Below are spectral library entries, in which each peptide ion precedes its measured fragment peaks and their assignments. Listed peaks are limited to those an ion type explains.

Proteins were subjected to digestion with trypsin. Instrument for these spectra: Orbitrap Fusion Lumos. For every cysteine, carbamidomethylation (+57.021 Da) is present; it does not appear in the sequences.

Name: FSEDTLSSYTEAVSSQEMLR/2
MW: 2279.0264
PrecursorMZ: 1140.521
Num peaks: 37
120.081 21 F immonium
175.119 24 y1
187.143 4 int. TL-CO
207.113 11 a2
215.137 5 int. TL
217.098 6 b2-H2O
235.108 15 b2
288.203 7 y2
314.098 4 int. SED-H2O
332.108 20 int. SED
346.137 16 b3-H2O
364.149 4 b3
419.242 20 y3
433.157 16 int. SEDT
479.177 12 b4
548.284 9 y4
552.231 5 a5
562.213 14 b5-H2O
580.223 8 b5
675.298 6 b6-H2O
676.340 12 y5
693.304 7 b6
763.374 22 y6
833.384 5 y7-NH3
850.406 100 y7
949.476 41 y8
1020.511 73 y9
1149.551 43 y10
1232.590 6 y11-H2O
1250.603 89 y11
1413.667 62 y12
1483.674 4 y13-NH3
1500.694 65 y13
1569.732 5 y14-H2O
1570.715 7 y14-NH3
1587.728 94 y14
1700.805 23 y15
Conf.: 99%

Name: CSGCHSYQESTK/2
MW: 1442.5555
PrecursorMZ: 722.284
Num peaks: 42
110.071 13 H immonium
129.102 23 y1-H2O
130.086 15 y1-NH3
133.043 12 a1
147.113 29 y1
220.075 13 a2
230.149 7 y2-H2O
248.069 12 b2
248.160 24 y2
287.080 6 b3-H2O
305.090 14 b3
335.192 32 y3
437.125 7 a4
442.148 5 int. SGCH
446.225 8 y4-H2O
464.234 13 y4
465.119 6 b4
574.184 14 a5
592.295 12 y5
602.179 16 b5
661.216 5 a6
671.202 5 b6-H2O
689.209 16 b6
713.280 17 prec-H2O 2+
755.356 19 y6
834.261 7 b7-H2O
842.387 46 y7
852.271 15 b7
961.436 4 y8-H2O
963.308 7 b8-NH3
979.447 34 y8
980.330 15 b8
1092.355 9 b9-NH3
1109.377 23 b9
1121.462 4 y9-H2O
1139.481 8 y9
1178.395 5 b10-H2O
1196.502 15 y10
1265.520 5 y11-H2O
1279.440 5 b11-H2O
1283.529 19 y11
1443.560 100 prec
Conf.: 99%

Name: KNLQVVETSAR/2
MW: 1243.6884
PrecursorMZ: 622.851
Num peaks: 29
101.070 5 Q immonium
101.107 8 a1
175.119 12 y1
200.139 10 int. NL-CO
225.132 3 b2-H2O
226.118 22 b2-NH3
228.134 9 int. NL
229.129 3 y2-NH3
242.149 11 int. LQ
243.145 16 b2
246.155 3 y2
328.232 4 a3
338.219 10 b3-H2O
339.201 10 b3-NH3
356.228 12 b3
434.234 26 y4
436.234 4 y8-H2O 2+
467.258 10 b4-NH3
563.277 28 y5
566.329 6 b5-NH3
583.354 6 b5
662.345 80 y6
761.414 91 y7
871.460 7 y8-H2O
872.447 16 y8-NH3
889.471 88 y8
1002.555 100 y9
1099.579 4 y10-NH3
1116.598 92 y10
Conf.: 99%